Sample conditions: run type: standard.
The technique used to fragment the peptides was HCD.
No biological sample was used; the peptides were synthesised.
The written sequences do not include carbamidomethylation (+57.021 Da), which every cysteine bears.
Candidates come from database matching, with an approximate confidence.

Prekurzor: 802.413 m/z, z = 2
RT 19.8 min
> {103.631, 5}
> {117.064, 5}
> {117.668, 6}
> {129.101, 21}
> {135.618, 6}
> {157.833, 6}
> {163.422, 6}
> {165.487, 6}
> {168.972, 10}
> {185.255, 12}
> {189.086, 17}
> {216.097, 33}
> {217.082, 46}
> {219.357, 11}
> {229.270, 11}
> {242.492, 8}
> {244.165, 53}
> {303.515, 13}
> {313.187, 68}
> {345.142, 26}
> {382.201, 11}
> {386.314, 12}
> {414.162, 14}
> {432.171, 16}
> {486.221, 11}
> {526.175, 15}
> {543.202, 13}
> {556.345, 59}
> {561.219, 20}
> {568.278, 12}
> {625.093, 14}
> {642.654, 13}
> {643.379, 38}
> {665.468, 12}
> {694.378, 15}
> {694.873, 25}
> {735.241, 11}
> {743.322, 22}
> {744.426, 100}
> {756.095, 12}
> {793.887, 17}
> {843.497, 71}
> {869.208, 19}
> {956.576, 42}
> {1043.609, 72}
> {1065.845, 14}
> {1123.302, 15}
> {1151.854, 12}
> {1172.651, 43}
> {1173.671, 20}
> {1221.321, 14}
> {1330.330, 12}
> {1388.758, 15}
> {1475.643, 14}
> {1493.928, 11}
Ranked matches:
* SESQESLVTSPSKPK (confidence 99%)
Formula: C67H114N18O27
Theoretical neutral mass: 1602.8101 Da
Bond coverage: 9 of 14
Stretches of unproven order: S1-E2, S3-Q4, P11-K13, P14-K15
Explained peaks: 244.165 is y2, 556.345 is y5, 643.379 is y6, 744.426 is y7, 843.497 is y8, 956.576 is y9, 1043.609 is y10, 1172.651 is y11, 694.378 is y13++, 217.082 is b2, 432.171 is b4, 561.219 is b5, 129.101 is y1-H2O, 414.162 is b4-H2O, 543.202 is b5-H2O, 743.322 is b7-H2O, 189.086 is a2, 216.097 is internal SQ, 313.187 is internal PSK, 345.142 is internal ESQ